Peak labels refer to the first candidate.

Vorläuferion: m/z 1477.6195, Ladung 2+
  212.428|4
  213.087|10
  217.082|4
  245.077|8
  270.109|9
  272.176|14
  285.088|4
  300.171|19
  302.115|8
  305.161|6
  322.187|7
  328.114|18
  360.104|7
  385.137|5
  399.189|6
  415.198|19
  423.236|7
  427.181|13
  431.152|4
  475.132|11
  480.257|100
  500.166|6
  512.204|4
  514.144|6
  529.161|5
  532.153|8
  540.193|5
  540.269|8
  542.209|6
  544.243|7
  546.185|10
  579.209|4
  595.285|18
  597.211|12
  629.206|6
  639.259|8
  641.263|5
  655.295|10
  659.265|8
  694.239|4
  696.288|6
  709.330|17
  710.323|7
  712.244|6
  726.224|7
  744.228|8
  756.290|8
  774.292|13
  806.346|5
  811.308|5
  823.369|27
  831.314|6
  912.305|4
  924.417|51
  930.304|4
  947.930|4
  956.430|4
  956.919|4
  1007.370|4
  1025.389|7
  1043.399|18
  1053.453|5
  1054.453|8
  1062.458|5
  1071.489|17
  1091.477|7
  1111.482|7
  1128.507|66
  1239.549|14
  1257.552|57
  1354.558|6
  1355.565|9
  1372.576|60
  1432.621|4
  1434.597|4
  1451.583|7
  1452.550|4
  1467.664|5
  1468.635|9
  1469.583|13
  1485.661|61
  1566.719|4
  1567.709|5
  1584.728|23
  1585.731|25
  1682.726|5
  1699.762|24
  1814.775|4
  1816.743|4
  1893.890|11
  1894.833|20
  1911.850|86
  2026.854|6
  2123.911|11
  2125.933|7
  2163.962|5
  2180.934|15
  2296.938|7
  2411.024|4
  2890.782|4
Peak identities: {"322.187": "y2+ +FR", "423.236": "y3+ +T", "480.257": "y4+ +G", "595.285": "y5+ +D", "709.330": "y6+ +N", "823.369": "y7+ +N", "924.417": "y8+ +T", "1071.489": "y9+ +F", "1128.507": "y10+ +G", "1257.552": "y11+ +E", "1372.576": "y12+ +D", "1485.661": "y13+ +L", "1584.728": "y14+ +V", "1699.762": "y15+ +D", "1814.775": "y16+ +D", "1911.850": "y17+ +P", "956.430": "y17++", "2026.854": "y18+ +D", "2123.911": "y19+ +P", "1062.458": "y19++", "2180.934": "y20+ +G", "2411.024": "y22+ +DD", "300.171": "b2+ +LW", "415.198": "b3+ +D", "544.243": "b4+ +E", "659.265": "b5+ +D", "774.292": "b6+ +D", "831.314": "b7+ +G", "1043.399": "b9+ +PD", "1469.583": "b13+", "305.161": "y2-NH3+", "806.346": "y7-NH3+", "1054.453": "y9-NH3+", "1111.482": "y10-NH3+", "1239.549": "y11-H2O+", "1354.558": "y12-H2O+", "1355.565": "y12-NH3+", "1467.664": "y13-H2O+", "1566.719": "y14-H2O+", "1567.709": "y14-NH3+", "1682.726": "y15-NH3+", "1894.833": "y17-NH3+", "1053.453": "y19-H2O++", "641.263": "b5-H2O+", "756.290": "b6-H2O+", "1025.389": "b9-H2O+", "1451.583": "b13-H2O+", "272.176": "a2+", "1468.635": "precursor-H2O++", "213.087": "internal PD", "217.082": "internal DE-CO", "245.077": "internal DE", "270.109": "internal DGP", "302.115": "internal WD", "328.114": "internal DPD", "360.104": "internal DED", "385.137": "internal DDGP", "427.181": "internal PDDV", "475.132": "internal DEDD", "540.193": "internal PDPDD", "540.269": "internal PDDVL", "546.185": "internal WDED", "639.259": "internal PDPDDV", "655.295": "internal PDDVLD", "1585.731": "y14+ isotope"}
Assignment: LWDEDDGPDPDDVLDEGFTNNDGTFR 99%
Formula: C126H176N32O51 | Precursor error: +2.8 ppm | Explained intensity: 85% | Cleavages seen: 23 of 25 | Order not shown by the fragments: L1-W2, F25-R26

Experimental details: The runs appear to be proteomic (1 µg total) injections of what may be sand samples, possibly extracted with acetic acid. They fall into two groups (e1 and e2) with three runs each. Peptides were generated by digestion with trypsin. Fragmented by HCD.